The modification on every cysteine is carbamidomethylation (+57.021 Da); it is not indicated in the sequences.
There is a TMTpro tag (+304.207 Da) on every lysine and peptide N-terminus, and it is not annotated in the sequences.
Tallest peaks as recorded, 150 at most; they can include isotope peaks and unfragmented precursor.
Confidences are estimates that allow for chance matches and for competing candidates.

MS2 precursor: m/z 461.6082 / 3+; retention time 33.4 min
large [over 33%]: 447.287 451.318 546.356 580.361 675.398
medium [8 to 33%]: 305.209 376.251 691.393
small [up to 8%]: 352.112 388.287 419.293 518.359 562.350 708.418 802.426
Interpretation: AAVEQEK
Probability correct: 99%
Modified residues: only the fixed ones | Chemical formula: C48[13C]14H105N11[15N]4O19 | Monoisotopic mass: 1381.8062 Da | Backbone bonds with an ion: 6 of 6 | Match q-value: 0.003 | From protein: Early endosome antigen 1 (EEA1, Q15075) | Protein positions: 1184-1190 | Organism: Homo sapiens | Neutral mass: 1381.803 Da
Peak identities: b_1 at 376.251, a_2 at 419.293, b_2 at 447.287, y_1 at 451.318, a_3 at 518.359, b_3 at 546.356, y_2-18 at 562.350, y_2 at 580.361, b_4 at 675.398, y_3-17 at 691.393, y_3 at 708.418

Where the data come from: Sample source (organism): Homo sapiens. Experimental condition: run type: fraction series; extract: whole proteome (no phospho-enrichment); tmt channels: vehicle (DMSO) or ALK inhibitor (AL1), monoculture or coculture with fibroblasts, 4 replicates each; fraction: 10. Proteins were subjected to digestion with trypsin. The instrument was Q Exactive.